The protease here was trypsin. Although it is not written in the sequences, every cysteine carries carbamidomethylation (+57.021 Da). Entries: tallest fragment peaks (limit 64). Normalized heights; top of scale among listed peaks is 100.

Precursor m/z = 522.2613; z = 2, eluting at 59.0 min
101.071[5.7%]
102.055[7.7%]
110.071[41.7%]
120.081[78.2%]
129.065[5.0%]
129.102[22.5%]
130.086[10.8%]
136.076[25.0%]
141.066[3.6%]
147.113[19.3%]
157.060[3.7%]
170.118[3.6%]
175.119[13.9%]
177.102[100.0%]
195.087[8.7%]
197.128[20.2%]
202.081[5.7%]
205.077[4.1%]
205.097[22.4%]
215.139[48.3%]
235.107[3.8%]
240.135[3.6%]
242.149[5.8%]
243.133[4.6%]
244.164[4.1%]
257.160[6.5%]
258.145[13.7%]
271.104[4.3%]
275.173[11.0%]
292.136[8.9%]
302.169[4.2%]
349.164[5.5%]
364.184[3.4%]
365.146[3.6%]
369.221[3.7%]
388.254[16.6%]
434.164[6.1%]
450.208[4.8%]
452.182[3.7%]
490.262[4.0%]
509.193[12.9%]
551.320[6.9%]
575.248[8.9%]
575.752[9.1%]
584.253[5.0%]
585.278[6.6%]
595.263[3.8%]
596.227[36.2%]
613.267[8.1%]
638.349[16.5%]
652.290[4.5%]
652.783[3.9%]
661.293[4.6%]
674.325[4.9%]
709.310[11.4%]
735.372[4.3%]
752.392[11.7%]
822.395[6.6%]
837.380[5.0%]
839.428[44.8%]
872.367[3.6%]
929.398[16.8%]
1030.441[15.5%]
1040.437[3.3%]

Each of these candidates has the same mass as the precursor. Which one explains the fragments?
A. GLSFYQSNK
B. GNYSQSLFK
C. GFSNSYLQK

It is C, GFSNSYLQK.

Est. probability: 0.99
Peak labels: 101.071: Q immonium, 120.081: F immonium, 129.102: y1-H2O, 130.086: y1-NH3, 136.076: Y immonium, 147.113: y1, 177.102: a2, 202.081: internal-SN, 205.097: b2, 235.107: internal-FS, 242.149: internal-LQ, 257.160: y2-H2O, 258.145: y2-NH3, 275.173: y2, 364.184: internal-SYL, 365.146: internal-NSY, 388.254: y3, 551.320: y4, 638.349: y5, 735.372: y6-NH3, 752.392: y6, 822.395: y7-NH3, 839.428: y7